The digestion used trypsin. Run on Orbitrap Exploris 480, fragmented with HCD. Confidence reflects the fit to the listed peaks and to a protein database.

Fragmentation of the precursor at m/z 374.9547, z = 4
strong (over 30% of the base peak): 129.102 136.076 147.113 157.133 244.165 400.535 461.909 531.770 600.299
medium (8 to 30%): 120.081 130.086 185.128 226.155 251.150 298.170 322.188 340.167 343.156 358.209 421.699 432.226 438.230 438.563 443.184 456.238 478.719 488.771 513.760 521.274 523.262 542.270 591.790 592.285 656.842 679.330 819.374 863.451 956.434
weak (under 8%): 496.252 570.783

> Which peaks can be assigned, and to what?
129.102  y1-H2O
130.086  y1-NH3
136.076  Y immonium
147.113  y1
157.133  a2
185.128  b2
226.155  y2-H2O
244.165  y2
251.150  internal LH
322.188  internal ALH
358.209  y3
400.535  y10+++
438.230  y11+++
438.563  y11+++ M+1
461.909  y12+++
488.771  b9++
496.252  y8++
521.274  y4
523.262  y9-NH3++
531.770  y9++
591.790  y10-NH3++
600.299  y10++
656.842  y11++

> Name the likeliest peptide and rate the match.
IALHARNAEYNPK (confidence 99%)

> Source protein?
TATA-box-binding protein (LOC113497581, A0A7E5VXG6), residues 152 to 164.